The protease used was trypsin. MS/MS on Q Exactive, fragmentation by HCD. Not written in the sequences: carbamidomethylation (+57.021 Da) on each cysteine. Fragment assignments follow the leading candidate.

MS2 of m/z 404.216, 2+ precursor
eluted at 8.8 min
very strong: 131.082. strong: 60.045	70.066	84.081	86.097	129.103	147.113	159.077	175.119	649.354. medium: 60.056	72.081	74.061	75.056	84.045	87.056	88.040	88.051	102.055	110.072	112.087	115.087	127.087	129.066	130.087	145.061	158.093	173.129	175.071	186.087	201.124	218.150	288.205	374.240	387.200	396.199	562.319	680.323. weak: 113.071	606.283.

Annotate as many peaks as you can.
a1 at 60.045, imm. T at 74.061, imm. K-NH3 at 84.081, imm. L/I at 86.097, imm. N at 87.056, y1-H2O at 129.103, y1-NH3 at 130.087, a2 at 131.082, y1 at 147.113, b2 at 159.077, SS internal at 175.071, y3 at 374.240, y5 at 562.319, y6 at 649.354

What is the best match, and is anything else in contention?
SASSTNLK, 95%

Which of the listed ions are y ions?
y1, y3, y5 and y6.

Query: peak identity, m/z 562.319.
m/z 562.319 represents y5, namely the last 5 residues (STNLK), charge 1+.

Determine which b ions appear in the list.
b2.

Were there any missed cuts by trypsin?
There are none.